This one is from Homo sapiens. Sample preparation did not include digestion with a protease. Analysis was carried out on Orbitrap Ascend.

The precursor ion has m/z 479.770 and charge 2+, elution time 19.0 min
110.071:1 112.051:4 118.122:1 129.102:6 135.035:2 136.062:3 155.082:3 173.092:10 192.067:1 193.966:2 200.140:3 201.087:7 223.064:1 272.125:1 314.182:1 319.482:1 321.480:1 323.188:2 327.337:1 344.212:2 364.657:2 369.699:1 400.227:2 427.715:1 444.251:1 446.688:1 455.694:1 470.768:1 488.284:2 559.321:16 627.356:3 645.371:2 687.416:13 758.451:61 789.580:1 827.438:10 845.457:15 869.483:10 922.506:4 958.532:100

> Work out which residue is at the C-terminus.
L/I, leucine or isoleucine.

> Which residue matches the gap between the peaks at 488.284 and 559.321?
Measured gap 71.037 versus residue mass 71.037: a match to alanine (A).

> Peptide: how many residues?
Number of residues: 9.

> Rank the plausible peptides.
* AEAKARAEI	99%

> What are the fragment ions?
958.53: precursor, 758.45: y7, 559.32: y5, 687.42: y6, 173.09: a2, 827.44: b8, 869.48: y8-H2O, 201.09: b2, 627.36: b6, 200.14: int. AK, 488.28: y4, 344.21: y6++, 470.77: precursor-H2O++, 314.18: b6++, 272.13: b3, 444.25: y8++

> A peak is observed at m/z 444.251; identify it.
Ion y8++ is the peak at m/z 444.251: the last 8 residues (EAKARAEI), charge 2+.

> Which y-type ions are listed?
y4, y5, y6, y7 and y8.